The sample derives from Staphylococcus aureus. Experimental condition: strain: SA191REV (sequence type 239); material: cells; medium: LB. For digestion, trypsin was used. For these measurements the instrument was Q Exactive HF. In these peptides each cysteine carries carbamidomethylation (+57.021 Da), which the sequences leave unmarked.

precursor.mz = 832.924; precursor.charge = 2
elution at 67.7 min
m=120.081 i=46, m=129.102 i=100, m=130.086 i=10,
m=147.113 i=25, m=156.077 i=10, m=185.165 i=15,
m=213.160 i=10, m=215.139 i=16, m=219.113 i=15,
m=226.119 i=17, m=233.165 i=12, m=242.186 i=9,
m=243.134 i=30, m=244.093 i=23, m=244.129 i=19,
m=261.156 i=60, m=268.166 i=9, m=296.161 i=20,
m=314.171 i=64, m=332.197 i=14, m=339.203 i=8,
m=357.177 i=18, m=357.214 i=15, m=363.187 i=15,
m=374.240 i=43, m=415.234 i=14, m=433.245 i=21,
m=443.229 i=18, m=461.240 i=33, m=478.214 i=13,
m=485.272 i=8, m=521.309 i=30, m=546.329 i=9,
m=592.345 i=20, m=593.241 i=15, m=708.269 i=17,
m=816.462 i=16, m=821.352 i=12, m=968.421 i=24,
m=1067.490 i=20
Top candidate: IKDQIVFIDDDSEK
Conf.: almost certain
Chemical formula: C73H117N17O27 | Share of listed intensity explained: 40% | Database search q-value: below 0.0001 | Organism: Staphylococcus aureus | Observed mass: 1663.833 Da
Explained peaks: y1 = 147.11; y3 = 363.19; y4 = 478.21; y5 = 593.24; y6 = 708.27; y7 = 821.35; y8 = 968.42; y9 = 1067.49; b2 = 242.19; b3 = 357.21; b4 = 485.27; y1-H2O = 129.10; y1-NH3 = 130.09; b3-H2O = 339.20; int. DQI = 357.18; immonium F = 120.08